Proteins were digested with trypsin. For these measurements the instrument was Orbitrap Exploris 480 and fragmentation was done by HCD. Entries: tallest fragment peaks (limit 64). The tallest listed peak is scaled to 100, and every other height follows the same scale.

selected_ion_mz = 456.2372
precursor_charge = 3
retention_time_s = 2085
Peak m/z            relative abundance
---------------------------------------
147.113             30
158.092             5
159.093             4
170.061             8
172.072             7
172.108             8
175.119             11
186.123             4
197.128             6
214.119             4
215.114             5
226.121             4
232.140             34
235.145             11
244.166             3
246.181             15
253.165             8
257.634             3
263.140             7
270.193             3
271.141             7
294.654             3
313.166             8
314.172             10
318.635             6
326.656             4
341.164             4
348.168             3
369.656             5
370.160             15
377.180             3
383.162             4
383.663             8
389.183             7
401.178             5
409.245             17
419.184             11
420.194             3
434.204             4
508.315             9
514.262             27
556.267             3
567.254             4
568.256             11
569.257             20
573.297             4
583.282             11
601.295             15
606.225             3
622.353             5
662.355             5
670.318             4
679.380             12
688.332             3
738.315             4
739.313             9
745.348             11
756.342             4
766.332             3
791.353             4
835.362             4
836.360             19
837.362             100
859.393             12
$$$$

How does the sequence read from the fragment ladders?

Precursor m/z 456.2372 at 3+ works out to 1365.690 Da neutral mass.

y-ion ladder, read starting at the C-terminus, from H2O plus a proton (19.018):
y1 147.113: +128.095 = K
y2 246.181: +99.068 = V
y3 409.245: +163.064 = Y
y4 508.315: +99.070 = V
y5 622.353: +114.038 = N
y6 679.380: +57.027 = G
The whole peptide (MH+) lies 687.32 above the last y ion, matching a gap of unknown composition

b ions read from the N-terminal end; the starting point is a proton (1.007):
b2 270.193: +269.186 = a gap that fits L/I + R (order open)
b4 514.262: +244.069 = a gap that fits D + E, or M(+15.99) + P (order open)
b5 601.295: +87.033 = S
b6 688.332: +87.037 = S
b7 745.348: +57.016 = G
b8 859.393: +114.045 = N

Partial sequence: <gap 269.186><gap 244.069>SSGNVYVK.

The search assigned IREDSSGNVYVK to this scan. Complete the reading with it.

269.186 Da is IR, whose residues add up to 269.185.
244.069 Da is ED, whose residues add up to 244.070.
The whole peptide comes to 1365.689 Da, against 1365.690 measured.

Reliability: 99%
Ions assigned:
- y1, 147.11
- y2, 246.18
- y3, 409.25
- y4, 508.32
- y5, 622.35
- y6, 679.38
- b2, 270.19
- b4, 514.26
- b4^2, 257.63
- b5, 601.30
- b6, 688.33
- b7, 745.35
- b8, 859.39
- y6-17, 662.36
- b2-17, 253.17
- b5-18, 583.28
- b6-18, 670.32
- a5, 573.30
- GNV internal, 271.14
- NVY internal, 377.18
- RED internal, 401.18
- GNVY internal, 434.20